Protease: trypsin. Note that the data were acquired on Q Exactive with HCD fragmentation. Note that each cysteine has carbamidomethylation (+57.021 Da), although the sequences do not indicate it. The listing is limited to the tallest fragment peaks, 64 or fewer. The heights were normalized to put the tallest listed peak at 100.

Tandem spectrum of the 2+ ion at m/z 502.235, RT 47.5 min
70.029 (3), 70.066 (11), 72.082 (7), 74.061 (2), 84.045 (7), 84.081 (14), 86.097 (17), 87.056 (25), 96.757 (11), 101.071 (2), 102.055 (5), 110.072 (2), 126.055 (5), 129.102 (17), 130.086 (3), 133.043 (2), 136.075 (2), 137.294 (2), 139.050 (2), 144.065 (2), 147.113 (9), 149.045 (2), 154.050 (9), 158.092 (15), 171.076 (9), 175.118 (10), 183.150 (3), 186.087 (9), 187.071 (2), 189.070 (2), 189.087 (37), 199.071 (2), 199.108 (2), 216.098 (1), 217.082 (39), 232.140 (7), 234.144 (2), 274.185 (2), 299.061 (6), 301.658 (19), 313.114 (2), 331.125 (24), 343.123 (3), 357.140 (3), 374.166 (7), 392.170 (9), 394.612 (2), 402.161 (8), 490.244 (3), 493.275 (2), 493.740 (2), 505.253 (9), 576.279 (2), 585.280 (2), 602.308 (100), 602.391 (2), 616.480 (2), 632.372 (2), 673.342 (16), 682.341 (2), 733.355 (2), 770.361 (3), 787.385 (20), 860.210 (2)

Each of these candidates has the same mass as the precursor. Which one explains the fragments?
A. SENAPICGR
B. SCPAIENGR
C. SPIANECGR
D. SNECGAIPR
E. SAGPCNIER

A, namely SENAPICGR. The counts of b and y ions that match are 11 for A, 2 for B, 3 for C, 3 for D and 2 for E.

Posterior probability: 99%
Fragment matches:
70.066: P immonium
84.045: E-H2O immonium
86.097: L/I immonium
87.056: N immonium
102.055: E immonium
133.043: C(cam) immonium
158.092: y1-NH3
175.118: y1
186.087: int. NA
189.087: a2
199.071: b2-H2O
217.082: b2
232.140: y2
301.658: y5 2+
313.114: b3-H2O
331.125: b3
374.166: a4
392.170: y3
402.161: b4
505.253: y4
585.280: y5-NH3
602.308: y5
673.342: y6
770.361: y7-NH3
787.385: y7